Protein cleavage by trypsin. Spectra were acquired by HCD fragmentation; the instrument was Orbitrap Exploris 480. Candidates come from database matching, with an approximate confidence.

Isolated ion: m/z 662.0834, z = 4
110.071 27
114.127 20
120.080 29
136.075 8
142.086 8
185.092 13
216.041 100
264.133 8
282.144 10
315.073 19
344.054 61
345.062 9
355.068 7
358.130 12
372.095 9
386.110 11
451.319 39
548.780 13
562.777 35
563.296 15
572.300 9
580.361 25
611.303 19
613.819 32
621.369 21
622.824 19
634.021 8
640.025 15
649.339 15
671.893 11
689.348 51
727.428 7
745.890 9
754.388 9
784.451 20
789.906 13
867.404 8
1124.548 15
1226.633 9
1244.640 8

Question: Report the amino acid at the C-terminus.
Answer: Lysine (K)

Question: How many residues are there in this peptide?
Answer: Peptide length = 18 residues.

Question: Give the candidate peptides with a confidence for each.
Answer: [+304.2071]-RSDSASSEPVGIY[+79.9663]QGFEK[+304.2071], confident, 99%

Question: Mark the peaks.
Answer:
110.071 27 unassigned
114.127 20 unassigned
120.080 29 imm F
136.075 8 imm Y
142.086 8 unassigned
185.092 13 unassigned
216.041 100 imm Y(ph)
264.133 8 unassigned
282.144 10 unassigned
315.073 19 unassigned
344.054 61 unassigned
345.062 9 unassigned
355.068 7 unassigned
358.130 12 unassigned
372.095 9 unassigned
386.110 11 unassigned
451.319 39 y1
548.780 13 unassigned
562.777 35 b8(2+)
563.296 15 unassigned
572.300 9 unassigned
580.361 25 y2
611.303 19 b9(2+)
613.819 32 unassigned
621.369 21 unassigned
622.824 19 unassigned
634.021 8 unassigned
640.025 15 unassigned
649.339 15 unassigned
671.893 11 unassigned
689.348 51 b11(2+)
727.428 7 y3
745.890 9 b12(2+)
754.388 9 unassigned
784.451 20 y4
789.906 13 unassigned
867.404 8 b13(2+)
1124.548 15 b8
1226.633 9 unassigned
1244.640 8 unassigned

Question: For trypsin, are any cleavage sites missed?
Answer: Total missed: 1 (after R1).

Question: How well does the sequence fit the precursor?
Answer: The error is +0.5 ppm, given a calculated m/z of 662.0831.

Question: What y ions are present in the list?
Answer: y1, y2, y3 and y4.

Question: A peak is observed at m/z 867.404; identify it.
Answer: You are looking at b13(2+) at m/z 867.404, which corresponds to the first 13 residues (RSDSASSEPVGIY), charge 2+.